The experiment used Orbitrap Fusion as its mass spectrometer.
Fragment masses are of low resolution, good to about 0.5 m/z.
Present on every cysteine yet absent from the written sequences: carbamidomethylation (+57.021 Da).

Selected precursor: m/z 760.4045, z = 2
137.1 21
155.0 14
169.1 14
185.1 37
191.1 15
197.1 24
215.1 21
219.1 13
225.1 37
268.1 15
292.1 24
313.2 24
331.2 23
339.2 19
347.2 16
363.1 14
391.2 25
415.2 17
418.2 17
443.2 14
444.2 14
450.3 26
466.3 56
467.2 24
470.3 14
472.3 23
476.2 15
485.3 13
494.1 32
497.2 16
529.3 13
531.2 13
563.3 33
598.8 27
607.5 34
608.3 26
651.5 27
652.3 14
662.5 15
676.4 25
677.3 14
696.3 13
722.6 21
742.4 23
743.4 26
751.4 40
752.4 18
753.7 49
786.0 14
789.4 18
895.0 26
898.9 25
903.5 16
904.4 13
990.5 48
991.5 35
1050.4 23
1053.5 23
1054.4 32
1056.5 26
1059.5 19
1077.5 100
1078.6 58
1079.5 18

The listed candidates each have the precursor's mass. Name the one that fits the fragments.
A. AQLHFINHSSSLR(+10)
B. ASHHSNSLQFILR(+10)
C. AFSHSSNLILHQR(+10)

C, i.e. AFSHSSNLILHQR(+10). Matched ions (b and y): 5 for A, 2 for B and 13 for C.

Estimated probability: 0.99
Fragment annotation:
mz,ion
1077.5,y9
1078.6,y9 iso1
990.5,y8
751.4,precursor-H2O++
185.1,y1
991.5,y8 iso1
563.3,y4
651.5,y11++
450.3,y3
676.4,y5
313.2,y2
1053.5,b10-NH3
789.4,y6
415.2,a4
903.5,y7
191.1,a2
677.3,y5 iso1
443.2,b4
219.1,b2